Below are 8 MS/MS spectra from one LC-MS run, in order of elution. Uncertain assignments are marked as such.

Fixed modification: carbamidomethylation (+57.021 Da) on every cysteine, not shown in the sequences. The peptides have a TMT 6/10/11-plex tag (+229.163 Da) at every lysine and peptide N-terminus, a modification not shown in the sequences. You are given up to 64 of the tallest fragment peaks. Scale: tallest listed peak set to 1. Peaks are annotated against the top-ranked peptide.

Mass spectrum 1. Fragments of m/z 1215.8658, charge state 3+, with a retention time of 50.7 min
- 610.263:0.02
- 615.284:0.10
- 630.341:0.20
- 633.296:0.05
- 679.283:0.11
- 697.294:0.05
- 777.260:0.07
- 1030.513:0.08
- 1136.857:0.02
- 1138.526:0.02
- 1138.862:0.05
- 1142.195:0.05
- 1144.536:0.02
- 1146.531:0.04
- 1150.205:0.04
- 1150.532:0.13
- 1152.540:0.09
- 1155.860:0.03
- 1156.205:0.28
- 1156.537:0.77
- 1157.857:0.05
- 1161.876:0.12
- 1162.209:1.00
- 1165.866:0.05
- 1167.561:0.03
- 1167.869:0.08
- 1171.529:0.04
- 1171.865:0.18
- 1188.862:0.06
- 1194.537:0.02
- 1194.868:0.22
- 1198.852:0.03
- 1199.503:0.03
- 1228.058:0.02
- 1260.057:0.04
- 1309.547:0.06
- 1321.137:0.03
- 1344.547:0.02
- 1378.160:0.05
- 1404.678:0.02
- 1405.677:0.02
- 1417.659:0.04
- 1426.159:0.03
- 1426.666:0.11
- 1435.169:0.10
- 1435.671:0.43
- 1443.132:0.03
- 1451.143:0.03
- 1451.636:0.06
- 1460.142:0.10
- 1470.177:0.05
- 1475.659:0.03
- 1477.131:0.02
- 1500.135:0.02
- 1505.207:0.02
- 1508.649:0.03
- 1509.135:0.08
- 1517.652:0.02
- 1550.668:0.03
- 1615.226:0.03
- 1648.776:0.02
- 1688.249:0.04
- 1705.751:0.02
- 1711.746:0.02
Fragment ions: y5 610.263, y6 +S[+79.9663] 777.260, b3 +RED 630.341, b7 1030.513, b10 +PYN 1404.678, b24++ 1435.169, y6-H3PO4 679.283, b24-H2O++ 1426.159, b24-NH3++ 1426.666, prec-CH4SO+++ 1194.537, b10 13C 1405.677
Top hit: REDNNTAPYNSGVNLSSSSNFRNDS[+79.9663]SSNM[+15.9949]R
Probability: 15%
Alternative assignments: REDNNTAPYNSGVNLSS[+79.9663]SSNFRNDSSSNM[+15.9949]R, probability 10%; REDNNTAPYNS[+79.9663]GVNLSSSSNFRNDSSSNM[+15.9949]R, probability 10%; REDNNTAPYNSGVNLS[+79.9663]SSSNFRNDSSSNM[+15.9949]R, probability 5%; something unlisted, probability 60%

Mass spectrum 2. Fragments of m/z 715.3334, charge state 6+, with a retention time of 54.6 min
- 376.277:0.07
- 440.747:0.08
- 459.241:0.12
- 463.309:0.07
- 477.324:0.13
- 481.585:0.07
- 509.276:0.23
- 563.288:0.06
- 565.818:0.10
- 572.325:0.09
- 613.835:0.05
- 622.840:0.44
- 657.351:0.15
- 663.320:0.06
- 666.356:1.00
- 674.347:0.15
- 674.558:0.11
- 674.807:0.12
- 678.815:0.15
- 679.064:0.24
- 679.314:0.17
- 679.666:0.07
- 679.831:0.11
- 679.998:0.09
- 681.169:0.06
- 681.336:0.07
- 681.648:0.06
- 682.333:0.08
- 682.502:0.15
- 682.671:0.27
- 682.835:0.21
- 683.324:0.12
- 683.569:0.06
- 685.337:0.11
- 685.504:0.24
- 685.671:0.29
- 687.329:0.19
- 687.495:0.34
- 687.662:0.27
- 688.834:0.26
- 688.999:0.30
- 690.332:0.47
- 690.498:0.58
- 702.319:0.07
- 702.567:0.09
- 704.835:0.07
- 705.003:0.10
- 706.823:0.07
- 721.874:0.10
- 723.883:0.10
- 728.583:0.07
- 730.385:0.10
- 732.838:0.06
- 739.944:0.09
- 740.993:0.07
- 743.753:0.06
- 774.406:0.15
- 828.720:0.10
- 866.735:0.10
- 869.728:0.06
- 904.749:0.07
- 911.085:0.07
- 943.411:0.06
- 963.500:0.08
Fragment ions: y1 +K 376.277, y2 +T 477.324, y5++ +HEH 440.747, y6++ +H 509.276, y7++ +I 565.818, y8++ +N 622.840, y9++ +S 666.356, y10++ +Q 730.385, y12+++ +NN 563.288, y15+++ +NAD 663.320, b2 +ND 459.241, b3 +I 572.325, b6 +IYD 963.500, b9++ +RNN 674.347, b10++ +V 723.883, b11++ +T 774.406, b22+++ 943.411, y8-H2O++ 613.835, y9-H2O++ 657.351, y10-NH3++ 721.874
Top hit: NDIIYDRNNVTTS[+79.9663]M[+15.9949]EAHNADNNQSNIHHEHTK
Probability: 45%
Alternative assignments: NDIIYDRNNVTTSM[+15.9949]EAHNADNNQS[+79.9663]NIHHEHTK, probability 35%; NDIIYDRNNVTT[+79.9663]SM[+15.9949]EAHNADNNQSNIHHEHTK, probability 15%

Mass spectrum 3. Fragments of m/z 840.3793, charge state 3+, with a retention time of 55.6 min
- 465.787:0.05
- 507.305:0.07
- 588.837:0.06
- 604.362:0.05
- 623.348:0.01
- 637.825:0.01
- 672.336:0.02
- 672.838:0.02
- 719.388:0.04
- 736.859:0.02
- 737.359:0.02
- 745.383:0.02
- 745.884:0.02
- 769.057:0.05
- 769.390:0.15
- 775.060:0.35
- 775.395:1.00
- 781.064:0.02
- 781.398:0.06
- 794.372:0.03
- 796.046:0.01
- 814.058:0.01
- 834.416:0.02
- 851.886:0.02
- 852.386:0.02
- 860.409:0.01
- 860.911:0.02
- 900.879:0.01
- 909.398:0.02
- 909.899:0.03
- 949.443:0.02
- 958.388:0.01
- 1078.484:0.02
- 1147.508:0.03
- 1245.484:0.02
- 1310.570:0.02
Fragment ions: y3 +NNK 604.362, y4 +D 719.388, y5 +D 834.416, y6 +D 949.443, y7 +E 1078.484, y8 +S[+79.9663] 1245.484, b4++ 465.787, b6++ +T[+79.9663]Y 637.825, b10++ 900.879, b11++ +D 958.388, y8-H3PO4 1147.508, y9-H3PO4 1310.570, b5-H3PO4++ 507.305, b6-H3PO4++ 588.837, b7-H3PO4++ 672.336, b8-H3PO4++ 736.859, b9-H3PO4++ 794.372, b10-H3PO4++ 851.886, b11-H3PO4++ 909.398, b7-H3PO4++ 13C 672.838, b8-H3PO4++ 13C 737.359, b10-H3PO4++ 13C 852.386, b11-H3PO4++ 13C 909.899
Top hit: VEKDT[+79.9663]YS[+79.9663]EDDDNNK
Probability: 99%
Modified residues: phosphorylation on T5 and phosphorylation on S7 | Molecular formula: C91[13C]12H164N21[15N]3O44P2 | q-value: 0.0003

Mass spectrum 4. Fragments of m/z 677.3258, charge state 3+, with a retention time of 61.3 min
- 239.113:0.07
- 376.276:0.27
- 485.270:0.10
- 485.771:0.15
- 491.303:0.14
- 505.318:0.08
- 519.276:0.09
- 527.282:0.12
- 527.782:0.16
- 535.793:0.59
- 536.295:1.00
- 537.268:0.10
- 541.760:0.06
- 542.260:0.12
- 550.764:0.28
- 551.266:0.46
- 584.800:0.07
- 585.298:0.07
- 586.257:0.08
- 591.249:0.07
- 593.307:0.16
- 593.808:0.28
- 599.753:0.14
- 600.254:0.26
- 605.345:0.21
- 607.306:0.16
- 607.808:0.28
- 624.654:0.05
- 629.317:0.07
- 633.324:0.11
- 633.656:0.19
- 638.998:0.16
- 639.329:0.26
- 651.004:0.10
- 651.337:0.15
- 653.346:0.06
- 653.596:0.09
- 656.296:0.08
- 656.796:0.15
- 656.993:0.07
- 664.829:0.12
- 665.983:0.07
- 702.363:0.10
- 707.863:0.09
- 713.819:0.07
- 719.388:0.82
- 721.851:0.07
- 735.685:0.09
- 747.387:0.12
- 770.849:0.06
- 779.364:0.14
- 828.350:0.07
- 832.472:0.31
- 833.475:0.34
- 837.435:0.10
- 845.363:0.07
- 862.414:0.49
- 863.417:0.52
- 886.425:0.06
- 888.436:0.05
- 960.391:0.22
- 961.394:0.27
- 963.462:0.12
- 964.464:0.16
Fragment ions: y1 +K 376.276, y2 +D 491.303, y3 +N 605.345, y4 +N 719.388, y5 +I 832.472, y6++ +H 485.270, y7++ +T 535.793, y8++ +D 593.307, b5 845.363, b6 +D 960.391, b8++ +TH 599.753, b9++ +I 656.296, y4-NH3 702.363, y7-NH3++ 527.282, b3-H3PO4 519.276, b5-H3PO4 747.387, b6-H3PO4 862.414, b7-H3PO4 963.462, b8-H3PO4++ 550.764, b9-H3PO4++ 607.306, TH internal 239.113, y7-NH3++ 13C 527.782, b6-H3PO4 13C 863.417, b6 13C 961.394
Top hit: GYS[+79.9663]LDDTHINNDK
Probability: 99%
Modified residues: phosphorylation on S3 | Molecular formula: C78[13C]8H135N20[15N]2O32P | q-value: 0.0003

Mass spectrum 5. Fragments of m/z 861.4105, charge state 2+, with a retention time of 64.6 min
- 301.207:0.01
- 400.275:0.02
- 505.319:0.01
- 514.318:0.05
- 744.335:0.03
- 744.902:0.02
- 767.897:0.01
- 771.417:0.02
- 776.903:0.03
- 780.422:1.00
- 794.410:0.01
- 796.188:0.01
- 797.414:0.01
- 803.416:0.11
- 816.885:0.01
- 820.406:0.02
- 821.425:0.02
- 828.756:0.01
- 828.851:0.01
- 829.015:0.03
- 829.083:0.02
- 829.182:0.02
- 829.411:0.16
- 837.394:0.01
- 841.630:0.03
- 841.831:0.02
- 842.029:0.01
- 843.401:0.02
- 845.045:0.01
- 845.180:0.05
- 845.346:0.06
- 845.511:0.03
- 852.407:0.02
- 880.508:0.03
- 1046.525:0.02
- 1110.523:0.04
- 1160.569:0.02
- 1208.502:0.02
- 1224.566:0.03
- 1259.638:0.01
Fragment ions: y6 744.335, y10 1208.502, b1 +A 301.207, b2 +V 400.275, b3 +N 514.318, b12++ 816.885, y10-H3PO4 1110.523, y11-H3PO4 1224.566, b7-H3PO4 880.508, b12-H3PO4++ 767.897, prec-CH4SO++ 829.411, prec-H2O++ 852.407
Top hit: AVNPSIS[+79.9663]STM[+15.9949]YRA
Probability: 45%
Alternative assignments: AVNPS[+79.9663]ISSTM[+15.9949]YRA, probability 40%

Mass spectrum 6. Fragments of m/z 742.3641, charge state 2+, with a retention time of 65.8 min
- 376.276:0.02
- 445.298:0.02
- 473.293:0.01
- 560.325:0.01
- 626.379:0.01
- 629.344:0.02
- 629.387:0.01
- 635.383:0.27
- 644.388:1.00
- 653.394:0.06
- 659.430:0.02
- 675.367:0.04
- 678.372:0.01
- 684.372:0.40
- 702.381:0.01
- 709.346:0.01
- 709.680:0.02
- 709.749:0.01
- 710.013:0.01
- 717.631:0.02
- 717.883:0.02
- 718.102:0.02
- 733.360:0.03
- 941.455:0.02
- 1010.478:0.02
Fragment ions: y1 +K 376.276, b3 +GSV 473.293, b4 +S 560.325, b7 +S[+79.9663]TI 941.455, y4-H3PO4 659.430, b5-H3PO4 629.344, b8-H3PO4 1010.478, a3 445.298, prec-H2O++ 733.360
Top hit: GSVSS[+79.9663]TIS[+79.9663]K
Probability: 85%
Alternative assignments: something unlisted, probability 15%
Modified residues: phosphorylation on S5 and phosphorylation on S8 | Molecular formula: C51[13C]8H106N12[15N]2O25P2 | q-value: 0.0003

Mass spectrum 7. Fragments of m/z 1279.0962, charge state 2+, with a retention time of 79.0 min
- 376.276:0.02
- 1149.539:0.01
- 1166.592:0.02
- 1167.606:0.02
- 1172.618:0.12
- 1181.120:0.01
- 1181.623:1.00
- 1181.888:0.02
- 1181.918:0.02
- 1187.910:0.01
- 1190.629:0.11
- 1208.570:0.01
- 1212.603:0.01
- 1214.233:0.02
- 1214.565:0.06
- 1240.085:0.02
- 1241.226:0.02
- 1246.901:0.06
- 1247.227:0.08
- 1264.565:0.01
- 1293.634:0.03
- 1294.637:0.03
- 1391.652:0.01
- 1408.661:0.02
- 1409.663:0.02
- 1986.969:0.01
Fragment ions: y1 +K 376.276, y10 1293.634, y11 +D 1408.661, b5 1149.539, b6 +D 1264.565, b6-H3PO4 1166.592, y10 13C 1294.637, y11 13C 1409.663
Top hit: S[+79.9663]KS[+79.9663]LDDSNGGIENMDK
Probability: 60%
Alternative assignments: something unlisted, probability 40%

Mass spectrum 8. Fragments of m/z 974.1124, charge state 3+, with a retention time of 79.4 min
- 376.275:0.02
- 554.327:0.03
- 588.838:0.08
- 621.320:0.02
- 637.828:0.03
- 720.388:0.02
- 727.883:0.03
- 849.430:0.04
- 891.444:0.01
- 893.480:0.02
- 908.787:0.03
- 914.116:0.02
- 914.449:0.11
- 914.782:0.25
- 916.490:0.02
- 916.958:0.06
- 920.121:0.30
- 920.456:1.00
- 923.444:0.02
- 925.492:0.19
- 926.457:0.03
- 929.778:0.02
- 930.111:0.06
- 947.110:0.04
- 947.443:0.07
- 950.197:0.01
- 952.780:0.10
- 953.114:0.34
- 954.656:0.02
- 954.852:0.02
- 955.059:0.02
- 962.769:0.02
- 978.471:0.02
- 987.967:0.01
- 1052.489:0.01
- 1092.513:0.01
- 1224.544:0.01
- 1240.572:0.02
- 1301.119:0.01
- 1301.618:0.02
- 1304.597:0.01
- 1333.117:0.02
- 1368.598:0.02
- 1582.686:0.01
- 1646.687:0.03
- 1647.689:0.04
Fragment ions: y1 +K 376.275, y7++ 554.327, y8++ +S[+79.9663] 637.828, b3 +NYN 621.320, b4 +V 720.388, b5 +E 849.430, b6 +E 978.471, b7 +N 1092.513, b9 +M[+15.9949]E 1368.598, b11 +YD 1646.687, y8-H3PO4++ 588.838, y10-H3PO4++ 727.883, b9-CH4SO 1304.597, b11-CH4SO 1582.686, prec-CH4SO+++ 952.780, b11 13C 1647.689
Top hit: NYNVEENM[+15.9949]EYDS[+79.9663]LNNFSRK
Probability: 75%
Alternative assignments: NYNVEENM[+15.9949]EYDSLNNFS[+79.9663]RK, probability 15%

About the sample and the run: The specimen is from Plasmodium falciparum 3D7. Experimental condition: strain: 3D7 DiCre PP7-HA:loxP; material: schizonts (saponin-lysed parasite pellet); medium: RPMI 1640 with Albumax II in human erythrocytes; extract: SMOAC phosphopeptide enrichment, basic reversed-phase fractionation; tmt channels: vehicle (DMSO) vs rapamycin-induced PP7 disruption, 5 each; fraction: fraction 4. Protein digestion was performed with trypsin. Instrument and fragmentation method: Orbitrap Eclipse, CID.